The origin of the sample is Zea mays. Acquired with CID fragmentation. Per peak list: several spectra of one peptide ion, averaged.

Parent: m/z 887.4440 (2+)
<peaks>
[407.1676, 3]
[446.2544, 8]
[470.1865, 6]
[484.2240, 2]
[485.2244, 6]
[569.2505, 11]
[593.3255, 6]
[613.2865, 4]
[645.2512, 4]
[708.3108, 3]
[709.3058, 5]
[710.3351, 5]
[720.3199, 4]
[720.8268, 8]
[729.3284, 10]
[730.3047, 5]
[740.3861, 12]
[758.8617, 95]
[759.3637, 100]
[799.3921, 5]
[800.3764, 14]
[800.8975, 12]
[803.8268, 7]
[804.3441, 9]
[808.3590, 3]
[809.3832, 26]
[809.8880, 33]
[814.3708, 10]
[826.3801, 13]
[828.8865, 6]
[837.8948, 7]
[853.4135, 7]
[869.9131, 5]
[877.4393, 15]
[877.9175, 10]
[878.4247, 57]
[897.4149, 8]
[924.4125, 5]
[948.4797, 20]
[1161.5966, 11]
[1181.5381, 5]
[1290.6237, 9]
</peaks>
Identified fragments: y13++ 13C 759.3637, y13++ 758.8617, parent-H2O++ 878.4247, y14++ 13C 809.8880, y14++ 809.3832, y8 948.4797, y7 877.4393, y14-H2O++ 800.3764, b8 826.3801, y6 740.3861, y10 1161.5966, internal-PEENV 569.2505, b13++ 729.3284, b15++ 814.3708, y11 1290.6237, b9 897.4149, y4 446.2544, y15++ 837.8948, y15-H2O++ 828.8865, y5 593.3255, internal-PEEN 470.1865, b7-H2O 709.3058, b11 1181.5381, y12++ 710.3351, b13-H2O++ 720.3199, b8-H2O 808.3590, b5 484.2240
Shortlist:
* VGTPEENVAHFFEVAK (confidence 99%)
Modifications: none
Formula: C81H120N20O25
Monoisotopic mass: 1772.8733 Da
Explained intensity: 85%
Bonds covered: 13 of 15
Stretches of unproven order: N7-V8, V14-A15